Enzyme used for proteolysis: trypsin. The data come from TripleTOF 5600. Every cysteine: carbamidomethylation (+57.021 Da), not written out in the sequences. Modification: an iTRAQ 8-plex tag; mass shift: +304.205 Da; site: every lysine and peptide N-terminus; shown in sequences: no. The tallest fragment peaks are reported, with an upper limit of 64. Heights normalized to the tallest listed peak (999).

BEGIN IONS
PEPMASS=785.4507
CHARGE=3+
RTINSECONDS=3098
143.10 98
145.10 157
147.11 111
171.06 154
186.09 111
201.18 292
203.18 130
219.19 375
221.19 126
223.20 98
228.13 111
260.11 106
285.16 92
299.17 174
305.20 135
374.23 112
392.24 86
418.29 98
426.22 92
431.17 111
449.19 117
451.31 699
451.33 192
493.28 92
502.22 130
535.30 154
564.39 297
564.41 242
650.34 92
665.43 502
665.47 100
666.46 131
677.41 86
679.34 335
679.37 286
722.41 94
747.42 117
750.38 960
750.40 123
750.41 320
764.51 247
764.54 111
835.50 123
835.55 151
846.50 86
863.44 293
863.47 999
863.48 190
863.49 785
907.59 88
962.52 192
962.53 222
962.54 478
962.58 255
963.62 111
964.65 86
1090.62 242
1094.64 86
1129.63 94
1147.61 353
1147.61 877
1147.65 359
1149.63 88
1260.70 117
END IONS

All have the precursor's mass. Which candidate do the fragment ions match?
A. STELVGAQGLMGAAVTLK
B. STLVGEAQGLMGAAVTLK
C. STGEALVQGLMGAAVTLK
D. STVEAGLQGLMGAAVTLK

The answer is STGEALVQGLMGAAVTLK, option C. b and y ions that find a matching peak: 9 for A, 9 for B, 12 for C and 9 for D.

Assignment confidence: high
Identified fragments: 260.11 -> int. MGA | 285.16 -> int. VQG | 299.17 -> int. QGL | 564.41 -> y2 | 679.37 -> b4 | 750.40 -> b5 | 764.51 -> y4 | 835.55 -> y5 | 863.48 -> b6 | 962.54 -> b7 | 963.62 -> y7 | 1090.62 -> b8 | 1094.64 -> y8 | 1129.63 -> b9-H2O | 1147.61 -> b9 | 1260.70 -> b10